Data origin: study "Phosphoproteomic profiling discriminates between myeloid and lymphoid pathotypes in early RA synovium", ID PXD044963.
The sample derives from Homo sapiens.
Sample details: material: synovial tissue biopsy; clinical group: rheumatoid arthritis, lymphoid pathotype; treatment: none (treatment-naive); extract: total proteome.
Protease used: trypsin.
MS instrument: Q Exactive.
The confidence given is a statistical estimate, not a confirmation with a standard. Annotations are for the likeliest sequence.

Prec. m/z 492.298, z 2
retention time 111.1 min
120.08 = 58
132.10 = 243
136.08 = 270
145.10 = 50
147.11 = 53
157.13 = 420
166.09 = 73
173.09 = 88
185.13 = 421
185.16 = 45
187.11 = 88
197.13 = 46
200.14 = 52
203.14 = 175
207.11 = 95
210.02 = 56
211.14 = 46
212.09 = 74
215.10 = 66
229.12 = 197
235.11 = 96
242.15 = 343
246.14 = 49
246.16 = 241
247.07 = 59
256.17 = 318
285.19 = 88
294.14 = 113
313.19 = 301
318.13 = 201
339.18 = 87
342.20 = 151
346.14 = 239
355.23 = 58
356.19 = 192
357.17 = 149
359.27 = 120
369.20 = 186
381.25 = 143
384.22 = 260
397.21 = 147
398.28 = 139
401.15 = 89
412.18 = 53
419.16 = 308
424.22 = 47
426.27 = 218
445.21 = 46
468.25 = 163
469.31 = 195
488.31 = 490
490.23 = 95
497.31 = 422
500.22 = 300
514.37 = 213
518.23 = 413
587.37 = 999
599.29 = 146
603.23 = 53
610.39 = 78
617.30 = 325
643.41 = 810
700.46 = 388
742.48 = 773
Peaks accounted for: 132.10 -> y1 +I | 246.14 -> y2 +N | 185.13 -> b2 +AL | 256.17 -> b3 +A | 426.27 -> b5 +LG | 497.31 -> b6 +A | 610.39 -> b7 +L | 229.12 -> y2-NH3 | 356.19 -> y3-H2O | 357.17 -> y3-NH3 | 157.13 -> a2 | 398.28 -> a5 | 469.31 -> a6
Leading candidate: ALALGALQNI - confident, 99%
Modifications: none
Molecular formula: C44H78N12O13
Calculated monoisotopic mass: 982.5811 Da
Explained intensity: 24%
Bond coverage: 7 of 9
Taxon: Homo sapiens
Precursor neutral mass: 982.581 Da
Peptide ends: one end was not made by the enzyme
Residues the ladder does not order: A1-L2, L4-G5